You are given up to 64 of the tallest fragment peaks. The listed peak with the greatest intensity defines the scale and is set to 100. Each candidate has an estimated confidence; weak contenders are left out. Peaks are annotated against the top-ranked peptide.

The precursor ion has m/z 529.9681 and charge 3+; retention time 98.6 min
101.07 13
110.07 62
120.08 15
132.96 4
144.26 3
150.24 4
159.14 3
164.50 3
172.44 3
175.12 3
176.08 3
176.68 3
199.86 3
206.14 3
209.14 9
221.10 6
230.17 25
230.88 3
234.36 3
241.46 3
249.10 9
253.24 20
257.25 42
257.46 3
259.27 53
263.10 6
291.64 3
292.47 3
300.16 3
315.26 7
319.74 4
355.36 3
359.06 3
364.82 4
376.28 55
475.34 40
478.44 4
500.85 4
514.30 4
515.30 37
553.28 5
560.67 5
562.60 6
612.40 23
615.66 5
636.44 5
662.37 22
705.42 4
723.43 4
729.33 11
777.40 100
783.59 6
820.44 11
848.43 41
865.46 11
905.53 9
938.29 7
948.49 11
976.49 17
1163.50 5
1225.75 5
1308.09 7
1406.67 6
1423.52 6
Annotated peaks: y1 376.28 | y2 475.34 | y3 612.40 | b3 515.30 | b4 662.37 | b5 777.40 | b6 848.43 | b7 976.49 | y4-NH3 723.43 | a1 315.26 | a6 820.44 | a7 948.49 | internal DF 263.10 | imm(Q) 101.07 | imm(H) 110.07 | imm(F) 120.08 | cleaved tag 230.17
Best match: [TMT6plex]-IGDFDAQHVK[TMT6plex] 99%
Precursor error: +0.1 ppm
Matched intensity: 60%
Backbone bonds with an ion: 7 of 9

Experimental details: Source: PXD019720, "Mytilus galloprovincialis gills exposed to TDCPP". Species: Mytilus galloprovincialis. Digestion enzyme: trypsin. Analysis was carried out on LTQ Orbitrap Elite.